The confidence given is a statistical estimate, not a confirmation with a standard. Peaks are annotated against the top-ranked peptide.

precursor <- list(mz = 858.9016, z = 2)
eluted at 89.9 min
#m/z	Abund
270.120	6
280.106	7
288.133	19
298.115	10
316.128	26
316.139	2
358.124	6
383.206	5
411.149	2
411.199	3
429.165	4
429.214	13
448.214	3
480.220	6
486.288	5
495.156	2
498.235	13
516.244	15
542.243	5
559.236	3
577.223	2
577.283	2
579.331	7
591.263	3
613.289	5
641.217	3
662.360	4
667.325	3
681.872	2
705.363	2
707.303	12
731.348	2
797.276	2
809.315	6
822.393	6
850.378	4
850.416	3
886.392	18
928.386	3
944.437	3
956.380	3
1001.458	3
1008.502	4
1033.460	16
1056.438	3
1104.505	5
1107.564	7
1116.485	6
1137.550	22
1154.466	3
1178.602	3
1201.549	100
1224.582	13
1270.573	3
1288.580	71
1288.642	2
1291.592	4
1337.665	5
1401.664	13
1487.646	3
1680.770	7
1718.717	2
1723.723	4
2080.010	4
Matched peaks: y4+ = 579.331, y6+ +C(cam)M(ox) = 886.392, y7+ +F = 1033.460, y8+ +A = 1104.505, y9+ +P = 1201.549, y10+ +S = 1288.580, y11+ +I = 1401.664, b2+ +EW = 316.128, b3+ +I = 429.214, b4+ +S = 516.244, y5-CH4SO+ = 662.360, y6-CH4SO+ = 822.393, y9-CH4SO+ = 1137.550, y10-CH4SO+ = 1224.582, y10-H2O+ = 1270.573, y11-CH4SO+ = 1337.665, b2-H2O+ = 298.115, b3-H2O+ = 411.199, b4-H2O+ = 498.235, a2+ = 288.133, p-NH3++ = 850.378, internal FC(cam)M(ox)W = 641.217
Candidate: EWISPAFC(cam)M(ox)WFVK
How sure: 0.99
Modified residues: carbamidomethylation on C8 and oxidation on M9 | Calculated monoisotopic mass: 1715.7840 Da | Mass error: +2.7 ppm | Explained intensity: 70% | Protein: Carboxypeptidase B2 (cpb2, A0A8C2FSE3) | Residues whose order the peaks leave open: E1-W2, C8-M9, W10-K13

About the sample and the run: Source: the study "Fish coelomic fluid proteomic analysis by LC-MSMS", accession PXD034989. Protease for the digest: trypsin. Spectra from timsTOF Pro.